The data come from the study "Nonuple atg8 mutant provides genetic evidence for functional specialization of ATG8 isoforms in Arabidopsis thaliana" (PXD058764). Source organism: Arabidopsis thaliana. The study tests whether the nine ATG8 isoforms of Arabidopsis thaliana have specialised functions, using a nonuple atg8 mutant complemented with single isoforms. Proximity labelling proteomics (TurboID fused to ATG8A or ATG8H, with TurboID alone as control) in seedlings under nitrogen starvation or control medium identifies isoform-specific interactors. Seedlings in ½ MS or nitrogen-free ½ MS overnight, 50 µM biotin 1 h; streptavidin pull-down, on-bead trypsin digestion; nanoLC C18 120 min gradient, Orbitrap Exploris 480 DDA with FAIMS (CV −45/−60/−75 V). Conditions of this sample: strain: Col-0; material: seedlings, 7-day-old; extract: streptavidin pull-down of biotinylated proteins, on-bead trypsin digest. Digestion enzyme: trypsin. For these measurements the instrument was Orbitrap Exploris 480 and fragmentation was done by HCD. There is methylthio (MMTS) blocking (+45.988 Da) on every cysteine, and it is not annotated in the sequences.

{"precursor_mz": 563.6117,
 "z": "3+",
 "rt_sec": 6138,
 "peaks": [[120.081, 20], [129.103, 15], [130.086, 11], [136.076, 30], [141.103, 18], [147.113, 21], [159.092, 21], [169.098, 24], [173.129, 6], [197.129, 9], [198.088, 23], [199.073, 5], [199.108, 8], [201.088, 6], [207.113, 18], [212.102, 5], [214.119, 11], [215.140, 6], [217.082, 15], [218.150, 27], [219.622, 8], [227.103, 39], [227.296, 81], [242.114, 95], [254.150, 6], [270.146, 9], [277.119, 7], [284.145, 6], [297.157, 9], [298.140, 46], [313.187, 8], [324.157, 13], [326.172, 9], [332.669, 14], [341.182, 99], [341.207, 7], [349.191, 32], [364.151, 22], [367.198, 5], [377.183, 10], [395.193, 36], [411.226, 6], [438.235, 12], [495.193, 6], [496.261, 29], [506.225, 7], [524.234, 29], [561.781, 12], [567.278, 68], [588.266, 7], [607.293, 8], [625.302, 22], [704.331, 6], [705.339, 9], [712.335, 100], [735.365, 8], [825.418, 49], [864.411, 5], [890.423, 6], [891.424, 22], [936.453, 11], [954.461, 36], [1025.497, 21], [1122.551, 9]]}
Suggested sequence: [Delta:H(2)C(2)]-TNVPEPAELSEFMAK, probability 0.80 / anything else, probability 0.20
Peak labels: 120.081 is F immonium | 129.103 is y1-H2O | 130.086 is y1-NH3 | 141.103 is internal PA-CO | 147.113 is y1 | 169.098 is internal PA | 197.129 is internal VP | 199.073 is internal SE-H2O | 199.108 is internal PE-CO | 201.088 is internal AE | 214.119 is a2 | 217.082 is internal SE | 218.150 is y2 | 227.103 is internal PE | 242.114 is b2 | 277.119 is internal EF | 298.140 is internal EPA | 313.187 is a3 | 324.157 is b3-NH3 | 326.172 is internal VPE | 341.182 is b3 | 349.191 is y3 | 364.151 is internal SEF | 395.193 is internal PEPA | 411.226 is internal PAEL | 438.235 is b4 | 495.193 is internal SEFM | 496.261 is y4 | 524.234 is internal PEPAE | 561.781 is y10^2 | 567.278 is b5 | 607.293 is y5-H2O | 625.302 is y5 | 712.335 is y6 | 735.365 is b7 | 825.418 is y7 | 864.411 is b8 | 936.453 is y8-H2O | 954.461 is y8 | 1025.497 is y9 | 1122.551 is y10